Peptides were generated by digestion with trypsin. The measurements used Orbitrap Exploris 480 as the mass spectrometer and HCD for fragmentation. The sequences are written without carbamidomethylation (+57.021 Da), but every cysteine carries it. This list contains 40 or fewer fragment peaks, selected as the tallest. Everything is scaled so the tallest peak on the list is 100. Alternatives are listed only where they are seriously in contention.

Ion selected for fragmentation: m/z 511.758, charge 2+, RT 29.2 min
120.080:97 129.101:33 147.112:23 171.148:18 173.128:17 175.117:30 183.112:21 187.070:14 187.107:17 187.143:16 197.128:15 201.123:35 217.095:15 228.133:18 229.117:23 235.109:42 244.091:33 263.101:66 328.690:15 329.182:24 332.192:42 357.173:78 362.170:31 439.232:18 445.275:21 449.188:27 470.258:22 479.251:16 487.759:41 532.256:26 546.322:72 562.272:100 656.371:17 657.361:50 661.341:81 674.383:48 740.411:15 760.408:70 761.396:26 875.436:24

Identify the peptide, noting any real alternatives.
{"FDVVICNR": "near certain"}

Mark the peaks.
[(120.080, "immonium F"), (175.117, "y1"), (235.109, "a2"), (263.101, "b2"), (362.170, "b3"), (449.188, "y3"), (562.272, "y4"), (661.341, "y5"), (760.408, "y6"), (875.436, "y7")]
Further peaks fit a co-eluting peptide: IDQLSSDVQTLNAK (3+), giving y1 147.112, b2 229.117, y3 332.192, b3 357.173, y4 445.275, b4 470.258, y5 546.322, y6 674.383